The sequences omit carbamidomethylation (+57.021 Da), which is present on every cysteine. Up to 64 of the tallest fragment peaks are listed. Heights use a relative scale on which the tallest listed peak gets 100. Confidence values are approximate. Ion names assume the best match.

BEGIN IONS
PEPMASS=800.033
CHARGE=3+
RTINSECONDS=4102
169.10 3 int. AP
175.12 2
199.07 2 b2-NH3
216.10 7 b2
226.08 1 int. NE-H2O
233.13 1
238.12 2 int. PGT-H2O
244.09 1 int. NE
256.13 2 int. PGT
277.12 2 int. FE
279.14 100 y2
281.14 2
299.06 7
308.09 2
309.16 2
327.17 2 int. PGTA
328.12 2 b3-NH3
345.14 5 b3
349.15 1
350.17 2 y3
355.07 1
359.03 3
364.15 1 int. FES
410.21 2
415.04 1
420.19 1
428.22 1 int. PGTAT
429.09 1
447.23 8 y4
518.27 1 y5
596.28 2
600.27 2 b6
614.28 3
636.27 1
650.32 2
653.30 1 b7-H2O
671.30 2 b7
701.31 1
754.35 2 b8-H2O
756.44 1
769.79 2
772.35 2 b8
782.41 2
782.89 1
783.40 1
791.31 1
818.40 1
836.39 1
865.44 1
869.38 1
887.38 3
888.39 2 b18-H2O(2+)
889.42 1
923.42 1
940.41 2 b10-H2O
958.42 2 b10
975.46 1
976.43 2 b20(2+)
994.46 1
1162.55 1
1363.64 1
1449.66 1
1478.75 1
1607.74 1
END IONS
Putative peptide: TNEPGTATGESADAKFESSAPAPY
Probability: 90%
Mods: none | Formula: C102H152N26O41 | Calculated mass: 2397.0608 Da | Explained intensity: 71% | Bonds covered: 10 of 23 | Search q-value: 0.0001 | Source protein: Cuticular protein, putative (8052931, B7PKF3) | Location: 173-196 | Order taken from the database: T1-N2, P4-T6, G9-E10, S11-S19, P23-Y24

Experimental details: The study's record names Ixodes scapularis and Oryctolagus cuniculus. Conditions of this sample: extract: urea protein extract, trypsin digest. Proteins were cut into peptides with trypsin. The mass spectrometer was Q Exactive HF.